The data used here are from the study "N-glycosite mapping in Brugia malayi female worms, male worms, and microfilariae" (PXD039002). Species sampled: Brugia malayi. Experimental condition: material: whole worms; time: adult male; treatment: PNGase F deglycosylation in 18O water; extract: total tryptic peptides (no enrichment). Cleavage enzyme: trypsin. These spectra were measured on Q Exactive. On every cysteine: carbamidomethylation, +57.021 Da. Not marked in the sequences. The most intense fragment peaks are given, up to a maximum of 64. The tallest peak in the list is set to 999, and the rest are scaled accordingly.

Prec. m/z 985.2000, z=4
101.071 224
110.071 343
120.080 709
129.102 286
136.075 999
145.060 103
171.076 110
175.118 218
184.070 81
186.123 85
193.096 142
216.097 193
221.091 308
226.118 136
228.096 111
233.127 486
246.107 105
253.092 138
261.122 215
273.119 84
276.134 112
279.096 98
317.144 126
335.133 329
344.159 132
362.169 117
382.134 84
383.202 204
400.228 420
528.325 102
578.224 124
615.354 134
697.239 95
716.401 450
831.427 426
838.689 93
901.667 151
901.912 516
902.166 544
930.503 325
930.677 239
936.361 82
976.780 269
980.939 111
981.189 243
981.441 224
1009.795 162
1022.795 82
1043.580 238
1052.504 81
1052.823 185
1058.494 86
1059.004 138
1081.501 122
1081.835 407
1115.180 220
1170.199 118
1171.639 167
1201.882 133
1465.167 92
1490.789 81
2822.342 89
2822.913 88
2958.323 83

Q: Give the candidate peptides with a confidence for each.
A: YGNPYTSGAVGSQYDYVHDEEDATFQLVDTSKPQR (very high)

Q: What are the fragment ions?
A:
| m/z | ion |
|---|---|
| 175.118 | y1 |
| 400.228 | y3 |
| 528.325 | y4 |
| 615.354 | y5 |
| 716.401 | y6 |
| 831.427 | y7 |
| 930.503 | y8 |
| 1043.580 | y9 |
| 1171.639 | y10 |
| 1490.789 | y13 |
| 1058.494 | y18²⁺ |
| 976.780 | y25³⁺ |
| 1009.795 | y26³⁺ |
| 1081.501 | y29³⁺ |
| 1115.180 | y30³⁺ |
| 1201.882 | y32³⁺ |
| 901.667 | y32⁴⁺ |
| 221.091 | b2 |
| 335.133 | b3 |
| 383.202 | y3-NH3 |
| 578.224 | b5-NH3 |
| 193.096 | a2 |
| 980.939 | precursor-NH3⁴⁺ |
| 145.060 | SG internal |
| 216.097 | SQ internal |
| 226.118 | PQ internal |
| 228.096 | TSG-H2O internal |
| 233.127 | PY-CO internal |
| 246.107 | TSG internal |
| 253.092 | HD internal |
| 261.122 | PY internal |
| 273.119 | GSQ internal |
| 276.134 | FQ internal |
| 279.096 | YD internal |
| 317.144 | TSGA internal |
| 344.159 | PYT-H2O internal |
| 362.169 | PYT internal |
| 382.134 | HDE internal |
| 101.071 | immonium Q |
| 110.071 | immonium H |
| 120.080 | immonium F |
| 136.075 | immonium Y |
| 901.912 | y32⁴⁺ 13C |
| 902.166 | y32⁴⁺ 13C2 |
| 981.189 | precursor-NH3⁴⁺ 13C |
| 981.441 | precursor-NH3⁴⁺ 13C2 |
| 1059.004 | y18²⁺ 13C |
| 1081.835 | y29³⁺ 13C |